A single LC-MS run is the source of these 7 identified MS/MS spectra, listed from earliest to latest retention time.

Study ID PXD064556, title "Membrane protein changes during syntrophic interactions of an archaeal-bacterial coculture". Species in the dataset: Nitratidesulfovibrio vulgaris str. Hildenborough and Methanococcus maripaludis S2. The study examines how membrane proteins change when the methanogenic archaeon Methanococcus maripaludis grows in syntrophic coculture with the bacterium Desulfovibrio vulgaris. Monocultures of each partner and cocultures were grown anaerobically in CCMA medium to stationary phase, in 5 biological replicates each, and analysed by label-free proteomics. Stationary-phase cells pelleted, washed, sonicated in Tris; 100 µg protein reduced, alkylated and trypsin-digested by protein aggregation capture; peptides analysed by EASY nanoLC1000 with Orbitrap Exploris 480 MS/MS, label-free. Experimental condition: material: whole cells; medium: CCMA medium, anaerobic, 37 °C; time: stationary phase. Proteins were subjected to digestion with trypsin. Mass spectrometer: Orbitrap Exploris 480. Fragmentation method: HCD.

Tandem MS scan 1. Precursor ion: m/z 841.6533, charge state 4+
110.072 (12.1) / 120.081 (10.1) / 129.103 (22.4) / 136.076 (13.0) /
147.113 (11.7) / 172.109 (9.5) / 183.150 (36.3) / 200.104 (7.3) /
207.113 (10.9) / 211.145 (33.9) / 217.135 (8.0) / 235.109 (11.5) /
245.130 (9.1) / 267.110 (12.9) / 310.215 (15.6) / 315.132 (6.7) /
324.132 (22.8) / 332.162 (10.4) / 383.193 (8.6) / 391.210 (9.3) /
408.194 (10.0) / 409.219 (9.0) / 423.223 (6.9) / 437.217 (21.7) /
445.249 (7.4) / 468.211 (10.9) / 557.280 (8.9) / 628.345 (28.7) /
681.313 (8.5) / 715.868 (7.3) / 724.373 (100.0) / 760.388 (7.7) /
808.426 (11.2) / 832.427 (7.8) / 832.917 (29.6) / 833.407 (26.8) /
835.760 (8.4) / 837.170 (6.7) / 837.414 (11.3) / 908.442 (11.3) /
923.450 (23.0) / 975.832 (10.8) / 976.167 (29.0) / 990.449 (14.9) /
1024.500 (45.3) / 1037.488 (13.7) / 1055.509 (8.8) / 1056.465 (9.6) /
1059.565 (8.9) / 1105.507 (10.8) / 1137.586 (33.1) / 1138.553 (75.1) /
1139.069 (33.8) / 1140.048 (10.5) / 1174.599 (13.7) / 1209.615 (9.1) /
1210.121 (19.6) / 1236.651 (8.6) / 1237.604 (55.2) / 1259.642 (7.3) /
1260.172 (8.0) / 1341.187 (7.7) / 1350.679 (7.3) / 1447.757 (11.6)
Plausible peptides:
1) QADIGVAMGHGGTEAAKEASDMVLTDDNFATIK | fairly confident, 90%
Peak labels: {"147.113": "y1", "808.426": "y7", "923.450": "y8", "1024.500": "y9", "1137.586": "y10", "1236.651": "y11", "1055.509": "y31(3+)", "200.104": "b2", "315.132": "b3", "1037.488": "b11", "129.103": "y1-H2O", "1350.679": "y12-NH3", "468.211": "b5-NH3", "990.449": "b21-NH3(2+)", "1105.507": "b23-NH3(2+)", "172.109": "a2", "445.249": "int. MVLT", "110.072": "immonium H", "120.081": "immonium F"}

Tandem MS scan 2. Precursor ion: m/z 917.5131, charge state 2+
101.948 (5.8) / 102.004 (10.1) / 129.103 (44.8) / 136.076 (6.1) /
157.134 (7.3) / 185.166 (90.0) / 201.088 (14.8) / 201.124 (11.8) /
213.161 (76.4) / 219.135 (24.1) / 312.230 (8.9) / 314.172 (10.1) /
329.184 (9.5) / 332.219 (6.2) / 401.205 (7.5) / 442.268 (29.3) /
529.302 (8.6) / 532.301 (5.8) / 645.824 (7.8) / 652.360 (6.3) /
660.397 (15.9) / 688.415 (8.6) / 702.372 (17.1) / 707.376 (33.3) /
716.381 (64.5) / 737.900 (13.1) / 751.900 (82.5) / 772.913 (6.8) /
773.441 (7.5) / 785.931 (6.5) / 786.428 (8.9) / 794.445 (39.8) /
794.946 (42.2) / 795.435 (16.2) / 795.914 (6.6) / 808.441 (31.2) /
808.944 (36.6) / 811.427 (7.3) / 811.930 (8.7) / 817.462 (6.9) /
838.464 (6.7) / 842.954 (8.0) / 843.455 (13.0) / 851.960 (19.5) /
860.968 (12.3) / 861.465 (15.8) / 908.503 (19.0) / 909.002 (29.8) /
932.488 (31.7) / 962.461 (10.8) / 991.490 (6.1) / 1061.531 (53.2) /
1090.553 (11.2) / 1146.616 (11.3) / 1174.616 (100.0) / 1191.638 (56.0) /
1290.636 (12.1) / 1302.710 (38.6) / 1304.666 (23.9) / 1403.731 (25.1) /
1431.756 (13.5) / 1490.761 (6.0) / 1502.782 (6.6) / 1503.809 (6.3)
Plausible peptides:
1) VIVGYREDELKEALSL | fairly confident, 90%
Peak labels: {"219.135": "y2", "332.219": "y3", "532.301": "y5", "660.397": "y6", "811.427": "y14(2+)", "213.161": "b2", "312.230": "b3", "688.415": "b6", "817.462": "b7", "932.488": "b8", "1061.531": "b9", "1174.616": "b10", "1302.710": "b11", "1431.756": "b12", "716.381": "b12(2+)", "1502.782": "b13", "751.900": "b13(2+)", "808.441": "b14(2+)", "851.960": "b15(2+)", "201.124": "y2-H2O", "707.376": "b12-H2O(2+)", "842.954": "b15-H2O(2+)", "185.166": "a2", "1146.616": "a10", "908.503": "parent-H2O(2+)", "201.088": "int. EA", "314.172": "int. EAL", "329.184": "int. KEA", "401.205": "int. EALS", "442.268": "int. LKEA", "136.076": "immonium Y", "808.944": "b14(2+) isotope", "811.930": "y14(2+) isotope", "843.455": "b15-H2O(2+) isotope", "909.002": "parent-H2O(2+) isotope"}

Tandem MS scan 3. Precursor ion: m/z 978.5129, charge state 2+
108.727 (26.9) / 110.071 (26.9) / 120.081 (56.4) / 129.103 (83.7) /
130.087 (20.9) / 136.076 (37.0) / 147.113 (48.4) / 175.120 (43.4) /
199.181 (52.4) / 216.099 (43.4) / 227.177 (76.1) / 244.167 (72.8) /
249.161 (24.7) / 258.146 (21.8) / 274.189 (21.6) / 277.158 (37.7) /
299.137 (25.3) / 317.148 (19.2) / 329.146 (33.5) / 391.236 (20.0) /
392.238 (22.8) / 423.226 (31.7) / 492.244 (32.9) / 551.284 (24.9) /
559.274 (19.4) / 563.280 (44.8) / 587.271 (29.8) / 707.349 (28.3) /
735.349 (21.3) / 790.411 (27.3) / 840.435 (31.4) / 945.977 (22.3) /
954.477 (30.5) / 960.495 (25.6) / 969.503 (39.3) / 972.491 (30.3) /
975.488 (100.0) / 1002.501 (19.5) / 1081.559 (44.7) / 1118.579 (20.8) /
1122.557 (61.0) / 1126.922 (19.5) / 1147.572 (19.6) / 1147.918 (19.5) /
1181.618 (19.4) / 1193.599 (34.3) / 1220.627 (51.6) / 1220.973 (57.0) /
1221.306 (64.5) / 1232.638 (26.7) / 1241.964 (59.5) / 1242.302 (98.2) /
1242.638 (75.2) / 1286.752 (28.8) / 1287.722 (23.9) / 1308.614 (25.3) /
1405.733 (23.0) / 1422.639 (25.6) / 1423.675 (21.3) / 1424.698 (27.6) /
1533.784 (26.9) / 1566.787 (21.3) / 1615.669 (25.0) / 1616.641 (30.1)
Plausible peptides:
1) YLIAAGFRPEGMVGAFEK | fairly confident, 90%
Peak labels: {"147.113": "y1", "423.226": "y3", "551.284": "y5", "1220.627": "y11", "1424.698": "y13", "1566.787": "y15", "840.435": "y16(2+)", "277.158": "b2", "1118.579": "b10", "1405.733": "b13", "1533.784": "b15", "129.103": "y1-H2O", "130.087": "y1-NH3", "258.146": "y2-H2O", "249.161": "a2", "969.503": "parent-H2O(2+)", "120.081": "immonium F", "136.076": "immonium Y"}

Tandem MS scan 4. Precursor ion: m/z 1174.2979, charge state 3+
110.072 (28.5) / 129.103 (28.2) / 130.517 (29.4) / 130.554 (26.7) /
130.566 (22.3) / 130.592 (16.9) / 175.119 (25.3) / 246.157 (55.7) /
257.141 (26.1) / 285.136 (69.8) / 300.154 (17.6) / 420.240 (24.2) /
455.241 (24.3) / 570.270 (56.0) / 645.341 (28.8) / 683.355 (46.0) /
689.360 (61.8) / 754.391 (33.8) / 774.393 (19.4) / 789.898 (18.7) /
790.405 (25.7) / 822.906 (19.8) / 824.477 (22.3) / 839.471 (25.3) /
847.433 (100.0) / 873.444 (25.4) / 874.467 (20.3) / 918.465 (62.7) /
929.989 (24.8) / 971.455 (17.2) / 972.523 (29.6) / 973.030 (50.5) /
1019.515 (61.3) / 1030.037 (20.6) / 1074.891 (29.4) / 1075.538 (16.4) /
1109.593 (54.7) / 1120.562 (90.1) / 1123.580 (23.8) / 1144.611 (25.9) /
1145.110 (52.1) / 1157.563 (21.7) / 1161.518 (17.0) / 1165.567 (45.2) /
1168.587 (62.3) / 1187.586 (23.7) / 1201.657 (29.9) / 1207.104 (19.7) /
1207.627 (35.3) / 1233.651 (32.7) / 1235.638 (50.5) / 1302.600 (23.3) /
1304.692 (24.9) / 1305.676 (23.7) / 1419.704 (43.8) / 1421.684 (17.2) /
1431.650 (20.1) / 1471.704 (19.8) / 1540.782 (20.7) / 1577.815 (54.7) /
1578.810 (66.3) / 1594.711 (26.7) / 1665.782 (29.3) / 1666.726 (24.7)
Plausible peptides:
1) ALDAAGPDASRPLWGVPVTVKDALTTAGTPTTAGSR | fairly confident, 90%
Peak labels: {"175.119": "y1", "689.360": "y7", "790.405": "y8", "847.433": "y9", "918.465": "y10", "1019.515": "y11", "1120.562": "y12", "1233.651": "y13", "1304.692": "y14", "1419.704": "y15", "774.393": "y16(2+)", "874.467": "y18(2+)", "972.523": "y20(2+)", "300.154": "b3", "1235.638": "b13", "1577.815": "b16", "1144.611": "b23(2+)", "973.030": "y20(2+) isotope", "1145.110": "b23(2+) isotope", "1578.810": "b16 isotope"}

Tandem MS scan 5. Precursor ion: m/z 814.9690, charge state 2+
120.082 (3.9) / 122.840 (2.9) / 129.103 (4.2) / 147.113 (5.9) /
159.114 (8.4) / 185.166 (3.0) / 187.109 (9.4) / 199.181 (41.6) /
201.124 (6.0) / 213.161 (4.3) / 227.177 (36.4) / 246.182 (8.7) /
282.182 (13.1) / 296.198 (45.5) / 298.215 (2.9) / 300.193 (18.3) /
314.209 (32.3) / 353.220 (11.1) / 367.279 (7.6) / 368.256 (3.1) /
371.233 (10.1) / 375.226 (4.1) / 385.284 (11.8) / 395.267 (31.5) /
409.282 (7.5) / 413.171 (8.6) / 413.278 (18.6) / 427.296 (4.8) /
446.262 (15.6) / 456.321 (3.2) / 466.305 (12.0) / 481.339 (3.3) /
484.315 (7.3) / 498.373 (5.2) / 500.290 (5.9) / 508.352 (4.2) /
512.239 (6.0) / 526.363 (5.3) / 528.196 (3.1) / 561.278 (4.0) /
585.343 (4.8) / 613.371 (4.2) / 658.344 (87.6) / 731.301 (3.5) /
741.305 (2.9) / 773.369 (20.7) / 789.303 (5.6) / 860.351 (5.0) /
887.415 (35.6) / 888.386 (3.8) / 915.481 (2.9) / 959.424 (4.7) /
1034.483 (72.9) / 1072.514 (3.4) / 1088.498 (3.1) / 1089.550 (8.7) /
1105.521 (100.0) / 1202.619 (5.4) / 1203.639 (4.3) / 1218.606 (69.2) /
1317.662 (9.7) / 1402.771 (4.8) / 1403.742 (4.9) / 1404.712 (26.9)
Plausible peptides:
1) IISLLNDGDESVILK | fairly confident, 90%
Peak labels: {"147.113": "y1", "1089.550": "y10", "1202.619": "y11", "227.177": "b2", "314.209": "b3", "427.296": "b4", "129.103": "y1-H2O", "1072.514": "y10-NH3", "296.198": "b3-H2O", "409.282": "b4-H2O", "199.181": "a2", "282.182": "int. SVI-H2O", "300.193": "int. SVI"}
Looks chimeric with: LLSVLAFNDPDAEVK/2 at m/z 815.94, with y2 246.182, y3 375.226, b4 413.278, y4 446.262, b5 526.363, y6 658.344, y7 773.369, y8 887.415, y9 1034.483, y10 1105.521, y11 1218.606, y13 1404.712

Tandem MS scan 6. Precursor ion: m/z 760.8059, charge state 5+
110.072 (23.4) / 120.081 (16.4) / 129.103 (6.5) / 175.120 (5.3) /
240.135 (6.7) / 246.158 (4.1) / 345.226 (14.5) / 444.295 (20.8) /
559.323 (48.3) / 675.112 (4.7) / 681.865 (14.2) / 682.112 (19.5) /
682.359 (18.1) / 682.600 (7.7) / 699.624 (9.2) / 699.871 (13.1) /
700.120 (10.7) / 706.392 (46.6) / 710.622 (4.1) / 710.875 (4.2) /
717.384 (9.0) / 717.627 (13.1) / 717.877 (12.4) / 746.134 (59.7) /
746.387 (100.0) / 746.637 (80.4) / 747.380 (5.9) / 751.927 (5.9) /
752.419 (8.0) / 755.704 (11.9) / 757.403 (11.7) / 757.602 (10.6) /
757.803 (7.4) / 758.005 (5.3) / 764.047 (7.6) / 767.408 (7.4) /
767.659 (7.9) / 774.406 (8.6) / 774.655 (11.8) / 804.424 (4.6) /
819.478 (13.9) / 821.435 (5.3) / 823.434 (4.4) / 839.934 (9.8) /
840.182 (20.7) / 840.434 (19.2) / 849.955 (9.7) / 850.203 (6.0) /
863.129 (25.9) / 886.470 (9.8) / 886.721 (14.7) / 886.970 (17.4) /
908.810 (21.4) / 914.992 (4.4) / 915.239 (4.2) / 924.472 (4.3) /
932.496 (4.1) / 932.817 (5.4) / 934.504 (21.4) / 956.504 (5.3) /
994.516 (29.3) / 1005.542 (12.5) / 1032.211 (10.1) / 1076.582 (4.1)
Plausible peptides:
1) GSLFLTRPSLMHYTERREDLLAHAADLFDVVAR | fairly confident, 90%
Peak labels: {"175.120": "y1", "246.158": "y2", "345.226": "y3", "444.295": "y4", "559.323": "y5", "706.392": "y6", "819.478": "y7", "934.504": "y8", "1005.542": "y9", "1076.582": "y10", "863.129": "b22(3+)", "908.810": "b23(3+)", "932.496": "b24(3+)", "994.516": "b26(3+)", "1032.211": "b27(3+)", "240.135": "b3-H2O", "757.403": "parent-NH3(5+)", "110.072": "immonium H", "120.081": "immonium F", "757.602": "parent-NH3(5+) isotope", "757.803": "parent-NH3(5+) 2nd isotope", "758.005": "parent-NH3(5+) 3rd isotope"}

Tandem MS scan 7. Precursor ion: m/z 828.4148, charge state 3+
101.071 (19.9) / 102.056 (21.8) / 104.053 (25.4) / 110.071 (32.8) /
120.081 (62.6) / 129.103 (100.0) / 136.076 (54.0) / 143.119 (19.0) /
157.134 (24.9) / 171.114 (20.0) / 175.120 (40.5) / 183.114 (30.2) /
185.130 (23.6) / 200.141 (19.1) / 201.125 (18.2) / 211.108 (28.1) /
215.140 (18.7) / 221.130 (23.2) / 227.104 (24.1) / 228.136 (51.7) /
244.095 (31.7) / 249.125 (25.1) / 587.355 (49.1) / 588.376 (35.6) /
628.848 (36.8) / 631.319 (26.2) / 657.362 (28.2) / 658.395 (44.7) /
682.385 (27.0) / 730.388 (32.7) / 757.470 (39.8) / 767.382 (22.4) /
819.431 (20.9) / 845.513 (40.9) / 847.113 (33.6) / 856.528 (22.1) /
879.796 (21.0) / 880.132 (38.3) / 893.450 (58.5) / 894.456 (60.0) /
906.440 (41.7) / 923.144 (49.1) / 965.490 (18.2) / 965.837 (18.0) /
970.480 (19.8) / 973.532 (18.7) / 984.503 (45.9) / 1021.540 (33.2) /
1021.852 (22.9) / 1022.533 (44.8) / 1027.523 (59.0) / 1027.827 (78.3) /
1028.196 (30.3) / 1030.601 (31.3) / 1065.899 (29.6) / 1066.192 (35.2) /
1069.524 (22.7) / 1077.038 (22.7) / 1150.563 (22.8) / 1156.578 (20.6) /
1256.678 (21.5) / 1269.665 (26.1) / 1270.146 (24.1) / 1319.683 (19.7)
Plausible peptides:
1) TFVNDFSMDLGPEGQSAVSALVAK | fairly confident, 90%
Peak labels: {"588.376": "y6", "845.513": "y9", "1030.601": "y11", "1256.678": "y13", "628.848": "y13(2+)", "657.362": "y14(2+)", "249.125": "b2", "129.103": "y1-H2O", "200.141": "y2-H2O", "201.125": "y2-NH3", "221.130": "a2", "101.071": "immonium Q", "102.056": "immonium E", "104.053": "immonium M", "120.081": "immonium F"}